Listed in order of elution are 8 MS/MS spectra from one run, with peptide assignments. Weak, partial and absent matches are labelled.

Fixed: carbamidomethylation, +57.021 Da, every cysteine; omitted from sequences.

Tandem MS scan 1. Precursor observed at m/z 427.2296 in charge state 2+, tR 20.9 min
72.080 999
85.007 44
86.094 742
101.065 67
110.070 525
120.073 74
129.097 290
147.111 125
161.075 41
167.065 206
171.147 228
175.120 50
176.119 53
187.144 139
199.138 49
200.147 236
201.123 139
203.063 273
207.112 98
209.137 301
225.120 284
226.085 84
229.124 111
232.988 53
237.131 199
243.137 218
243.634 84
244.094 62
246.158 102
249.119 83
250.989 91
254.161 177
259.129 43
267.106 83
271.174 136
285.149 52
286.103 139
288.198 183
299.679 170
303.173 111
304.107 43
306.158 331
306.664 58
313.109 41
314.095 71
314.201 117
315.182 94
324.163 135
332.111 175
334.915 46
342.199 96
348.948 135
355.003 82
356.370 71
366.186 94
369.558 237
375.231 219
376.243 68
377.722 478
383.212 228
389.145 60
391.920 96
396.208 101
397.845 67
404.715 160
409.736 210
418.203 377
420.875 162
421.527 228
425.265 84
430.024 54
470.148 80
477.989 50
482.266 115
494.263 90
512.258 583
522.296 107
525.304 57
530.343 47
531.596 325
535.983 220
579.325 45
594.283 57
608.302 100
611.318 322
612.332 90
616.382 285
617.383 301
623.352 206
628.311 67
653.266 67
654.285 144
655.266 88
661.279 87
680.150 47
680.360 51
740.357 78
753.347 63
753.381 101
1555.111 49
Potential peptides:
1. (fo)-TLVEHAR (fairly high)
Residues the ladder does not order: T1-L2
Peak labels: 72.080: imm(V), 86.094: imm(L/I), 512.258: y(4), 110.070: imm(H), 611.318: y(5), 225.120: b(2)-H2O, 383.212: y(3), 243.137: b(2), 246.158: y(2), 608.302: b(5), 342.199: b(3), 366.186: y(3)-NH3, 175.120: y(1)

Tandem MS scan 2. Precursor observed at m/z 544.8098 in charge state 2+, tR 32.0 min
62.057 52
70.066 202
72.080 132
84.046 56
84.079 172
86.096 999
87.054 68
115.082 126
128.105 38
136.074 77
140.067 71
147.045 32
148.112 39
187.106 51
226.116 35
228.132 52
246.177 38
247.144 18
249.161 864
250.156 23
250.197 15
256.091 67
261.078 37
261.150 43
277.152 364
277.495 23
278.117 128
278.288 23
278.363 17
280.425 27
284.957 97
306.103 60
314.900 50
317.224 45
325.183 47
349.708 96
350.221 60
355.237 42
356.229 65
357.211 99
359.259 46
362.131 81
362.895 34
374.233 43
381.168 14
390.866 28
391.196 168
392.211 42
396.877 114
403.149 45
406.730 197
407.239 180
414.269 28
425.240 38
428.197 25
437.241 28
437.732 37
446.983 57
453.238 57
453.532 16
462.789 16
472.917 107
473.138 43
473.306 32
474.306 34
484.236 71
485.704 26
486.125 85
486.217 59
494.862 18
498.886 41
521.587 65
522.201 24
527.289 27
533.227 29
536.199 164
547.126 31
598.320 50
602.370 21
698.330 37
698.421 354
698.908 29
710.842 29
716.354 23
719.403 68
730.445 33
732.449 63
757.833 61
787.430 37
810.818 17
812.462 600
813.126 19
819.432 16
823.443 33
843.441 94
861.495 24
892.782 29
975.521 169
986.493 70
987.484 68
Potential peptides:
1. IYNPQVQVK (fairly high)
Residues the ladder does not order: P4-Q5, V8-K9
Peak labels: 86.096: imm(L/I), 249.161: a(2), 812.462: y(7), 277.152: b(2), 698.421: y(6), 70.066: imm(P), 406.730: y(7)²⁺, 84.079: imm(K-NH3), 975.521: y(8), 391.196: b(3), 72.080: imm(V), 357.211: y(3)-NH3, 349.708: y(6)²⁺, 843.441: b(7), 136.074: imm(Y), 87.054: imm(N), 356.229: y(3)-H2O, 228.132: QV internal, 325.183: PQV internal, 374.233: y(3), 246.177: y(2), 226.116: PQ internal, 473.306: y(4)

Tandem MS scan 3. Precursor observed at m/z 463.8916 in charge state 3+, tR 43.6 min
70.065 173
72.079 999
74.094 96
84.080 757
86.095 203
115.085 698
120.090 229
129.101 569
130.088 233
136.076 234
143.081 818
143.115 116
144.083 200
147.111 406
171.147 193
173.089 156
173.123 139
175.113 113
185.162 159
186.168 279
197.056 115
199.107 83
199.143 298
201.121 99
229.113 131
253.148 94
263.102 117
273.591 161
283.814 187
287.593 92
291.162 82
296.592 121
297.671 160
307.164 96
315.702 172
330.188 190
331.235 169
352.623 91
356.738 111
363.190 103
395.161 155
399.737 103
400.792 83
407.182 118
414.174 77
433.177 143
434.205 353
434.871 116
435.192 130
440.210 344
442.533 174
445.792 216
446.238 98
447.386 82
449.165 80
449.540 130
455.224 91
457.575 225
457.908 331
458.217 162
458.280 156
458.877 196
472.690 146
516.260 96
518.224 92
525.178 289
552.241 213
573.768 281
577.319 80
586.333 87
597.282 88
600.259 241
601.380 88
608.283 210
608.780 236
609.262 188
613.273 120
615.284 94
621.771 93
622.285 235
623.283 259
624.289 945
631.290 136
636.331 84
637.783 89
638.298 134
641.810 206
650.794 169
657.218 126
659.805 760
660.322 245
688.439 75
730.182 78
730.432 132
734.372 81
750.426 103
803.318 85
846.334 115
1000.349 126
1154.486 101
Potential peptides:
1. AATYEEIKDAIK with a calcium ion in place of two protons (+37.947 Da); the site is not settled (fairly high)
Peak labels: 624.289: y(10)²⁺, 143.081: b(2), 659.805: y(11)²⁺, 84.080: imm(K-NH3), 115.085: a(2), 129.101: y(1)-H2O, 147.111: y(1), 440.210: y(11)³⁺, 573.768: y(9)²⁺, 622.285: b(11)²⁺, 136.076: imm(Y), 130.088: y(1)-NH3, 86.095: imm(L/I), 144.083: b(2) 13C, 331.235: y(3), 650.794: y(11)-H2O²⁺, 458.217: parent-NH3³⁺, 613.273: b(11)-H2O²⁺, 407.182: b(4), 363.190: y(6)²⁺, 615.284: y(10)-H2O²⁺, 518.224: b(5)-H2O

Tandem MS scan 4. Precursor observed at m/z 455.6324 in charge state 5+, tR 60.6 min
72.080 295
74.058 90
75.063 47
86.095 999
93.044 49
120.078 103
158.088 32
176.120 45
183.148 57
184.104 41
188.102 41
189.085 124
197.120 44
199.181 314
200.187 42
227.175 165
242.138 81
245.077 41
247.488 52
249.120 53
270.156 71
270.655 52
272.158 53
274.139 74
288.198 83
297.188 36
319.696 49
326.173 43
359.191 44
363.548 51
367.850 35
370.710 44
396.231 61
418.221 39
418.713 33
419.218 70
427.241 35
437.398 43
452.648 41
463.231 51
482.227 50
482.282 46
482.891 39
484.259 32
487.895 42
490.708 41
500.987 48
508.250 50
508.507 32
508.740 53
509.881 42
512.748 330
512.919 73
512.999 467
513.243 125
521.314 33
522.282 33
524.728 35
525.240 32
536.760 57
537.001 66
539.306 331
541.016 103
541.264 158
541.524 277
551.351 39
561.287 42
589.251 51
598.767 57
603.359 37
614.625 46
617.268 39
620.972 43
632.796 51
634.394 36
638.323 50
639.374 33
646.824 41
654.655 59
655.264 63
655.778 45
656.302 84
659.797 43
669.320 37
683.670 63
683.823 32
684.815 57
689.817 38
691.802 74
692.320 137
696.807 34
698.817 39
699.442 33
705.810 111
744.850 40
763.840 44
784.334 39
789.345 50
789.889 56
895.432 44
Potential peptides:
1. LISTSEVILPNSENTVGGHLR with a calcium ion in place of two protons (+37.947 Da); the site is not settled (very low)
Peak labels: 86.095: imm(L/I), 539.306: y(5), 199.181: a(2), 72.080: imm(V), 227.175: b(2), 288.198: y(2), 270.156: y(5)²⁺, 319.696: y(6)²⁺, 482.282: y(4), 659.797: y(12)²⁺, 200.187: a(2) 13C, 427.241: y(8)²⁺, 522.282: y(5)-NH3

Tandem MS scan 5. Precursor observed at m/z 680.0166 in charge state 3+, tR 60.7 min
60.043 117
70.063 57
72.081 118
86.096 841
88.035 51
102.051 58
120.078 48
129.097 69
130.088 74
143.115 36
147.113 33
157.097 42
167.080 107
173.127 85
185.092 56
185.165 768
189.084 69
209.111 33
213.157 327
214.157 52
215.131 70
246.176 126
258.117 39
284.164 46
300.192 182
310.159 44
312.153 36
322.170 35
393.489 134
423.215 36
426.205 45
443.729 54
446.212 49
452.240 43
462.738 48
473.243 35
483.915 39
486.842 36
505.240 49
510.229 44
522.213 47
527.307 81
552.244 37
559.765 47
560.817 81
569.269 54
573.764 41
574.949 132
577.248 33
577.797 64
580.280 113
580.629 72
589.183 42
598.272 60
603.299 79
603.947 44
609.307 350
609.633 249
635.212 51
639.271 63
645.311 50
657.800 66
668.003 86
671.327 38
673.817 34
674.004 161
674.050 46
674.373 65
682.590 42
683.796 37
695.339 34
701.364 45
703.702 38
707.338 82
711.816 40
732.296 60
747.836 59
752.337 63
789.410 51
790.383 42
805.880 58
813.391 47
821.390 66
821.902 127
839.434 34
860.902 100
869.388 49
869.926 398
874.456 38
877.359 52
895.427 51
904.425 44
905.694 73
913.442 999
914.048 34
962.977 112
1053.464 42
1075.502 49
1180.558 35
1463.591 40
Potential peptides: unknown

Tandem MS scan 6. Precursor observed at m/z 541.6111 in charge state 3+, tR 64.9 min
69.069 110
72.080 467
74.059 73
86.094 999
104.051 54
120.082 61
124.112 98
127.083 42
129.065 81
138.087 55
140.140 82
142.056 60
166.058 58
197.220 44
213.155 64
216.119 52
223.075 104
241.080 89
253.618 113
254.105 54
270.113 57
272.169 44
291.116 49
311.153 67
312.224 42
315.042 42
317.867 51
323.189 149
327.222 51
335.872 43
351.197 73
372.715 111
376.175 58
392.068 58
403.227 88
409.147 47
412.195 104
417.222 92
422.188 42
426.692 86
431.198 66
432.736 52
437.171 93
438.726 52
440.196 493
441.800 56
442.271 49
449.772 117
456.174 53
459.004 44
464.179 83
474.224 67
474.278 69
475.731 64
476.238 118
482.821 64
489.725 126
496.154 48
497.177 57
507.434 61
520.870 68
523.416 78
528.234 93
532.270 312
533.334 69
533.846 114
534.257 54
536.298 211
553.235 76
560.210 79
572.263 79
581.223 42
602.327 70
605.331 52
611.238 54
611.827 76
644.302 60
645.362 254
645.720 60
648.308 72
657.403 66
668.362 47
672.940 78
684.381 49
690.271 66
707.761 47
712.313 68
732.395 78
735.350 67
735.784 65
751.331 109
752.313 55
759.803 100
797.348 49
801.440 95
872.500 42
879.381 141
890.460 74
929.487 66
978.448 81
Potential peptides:
1. (fo)-HFHMLGAGVIEEVR (low)
Peak labels: 86.094: imm(L/I), 440.196: b(8)²⁺, 72.080: imm(V), 532.270: y(4), 645.362: y(5), 879.381: b(8), 489.725: b(9)²⁺, 372.715: y(6)²⁺, 751.331: b(6), 801.440: y(7), 403.227: y(3), 978.448: b(9), 129.065: GA internal, 929.487: y(9), 431.198: b(8)-H2O²⁺, 120.082: imm(F), 166.058: b(1), 376.175: b(6)²⁺, 104.051: imm(M), 291.116: b(4)²⁺, 872.500: y(8), 581.223: b(4), 422.188: a(3)

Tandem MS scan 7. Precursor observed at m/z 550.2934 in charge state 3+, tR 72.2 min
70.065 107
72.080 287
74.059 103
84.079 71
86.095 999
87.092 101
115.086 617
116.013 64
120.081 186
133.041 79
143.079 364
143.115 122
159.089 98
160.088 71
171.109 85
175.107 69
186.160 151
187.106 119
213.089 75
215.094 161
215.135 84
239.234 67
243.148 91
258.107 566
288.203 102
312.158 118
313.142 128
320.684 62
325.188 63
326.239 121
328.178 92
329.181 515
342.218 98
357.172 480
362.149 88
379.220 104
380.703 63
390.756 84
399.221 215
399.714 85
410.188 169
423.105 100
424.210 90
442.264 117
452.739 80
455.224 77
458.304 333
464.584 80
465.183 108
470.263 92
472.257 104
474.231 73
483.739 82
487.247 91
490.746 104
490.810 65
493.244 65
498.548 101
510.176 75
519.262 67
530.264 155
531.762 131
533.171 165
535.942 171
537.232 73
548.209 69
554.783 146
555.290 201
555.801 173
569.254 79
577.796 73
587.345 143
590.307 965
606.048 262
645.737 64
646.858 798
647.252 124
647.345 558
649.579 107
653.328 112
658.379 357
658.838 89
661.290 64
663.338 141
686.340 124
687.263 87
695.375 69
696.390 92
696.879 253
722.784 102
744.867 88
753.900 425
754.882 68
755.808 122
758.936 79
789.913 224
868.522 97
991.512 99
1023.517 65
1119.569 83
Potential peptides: unassigned

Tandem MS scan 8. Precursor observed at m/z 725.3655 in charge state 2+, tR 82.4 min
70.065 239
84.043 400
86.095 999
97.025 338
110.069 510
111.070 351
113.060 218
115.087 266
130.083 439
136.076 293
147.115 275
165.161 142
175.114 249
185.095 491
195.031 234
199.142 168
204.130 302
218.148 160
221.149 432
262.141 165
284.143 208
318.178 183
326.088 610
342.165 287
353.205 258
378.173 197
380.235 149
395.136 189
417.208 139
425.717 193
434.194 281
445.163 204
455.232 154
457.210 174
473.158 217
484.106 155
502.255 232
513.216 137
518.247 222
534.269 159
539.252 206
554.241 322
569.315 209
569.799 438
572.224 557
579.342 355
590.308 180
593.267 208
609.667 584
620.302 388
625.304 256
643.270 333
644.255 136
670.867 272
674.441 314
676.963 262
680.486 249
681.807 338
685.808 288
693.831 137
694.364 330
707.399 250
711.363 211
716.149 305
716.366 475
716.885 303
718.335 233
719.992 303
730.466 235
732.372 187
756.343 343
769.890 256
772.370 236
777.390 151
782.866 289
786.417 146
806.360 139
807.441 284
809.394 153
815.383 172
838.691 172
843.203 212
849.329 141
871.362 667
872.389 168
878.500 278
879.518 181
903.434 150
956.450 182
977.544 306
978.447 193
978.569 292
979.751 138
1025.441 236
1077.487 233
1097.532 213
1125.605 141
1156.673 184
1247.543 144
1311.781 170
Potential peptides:
1. (fo)-CHFVAIDIFTAK (fairly high)
Residues the ladder does not order: C1-H2, I8-T10
Peak labels: 86.095: imm(L/I), 871.362: b(7), 326.088: b(2), 572.224: b(4), 110.069: imm(H), 716.366: parent-H2O²⁺, 130.083: y(1)-NH3, 579.342: y(5), 756.343: b(6), 643.270: b(5), 694.364: y(6), 977.544: y(9), 807.441: y(7), 878.500: y(8), 147.115: y(1), 473.158: b(3), 445.163: a(3), 318.178: FVA internal, 218.148: y(2)

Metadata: Sample: Morus alba. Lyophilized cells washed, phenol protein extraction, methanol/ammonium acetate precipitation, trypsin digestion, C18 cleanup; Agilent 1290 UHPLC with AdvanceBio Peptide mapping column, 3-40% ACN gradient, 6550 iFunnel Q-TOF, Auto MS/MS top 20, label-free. The sample: material: suspension culture cells; extract: total protein, phenol extraction, tryptic digest; treatment: control (unelicited); time: 72 h. Digestion was done with trypsin. Instrument = 6550 iFunnel Q-TOF LC/MS; fragmentation = CID.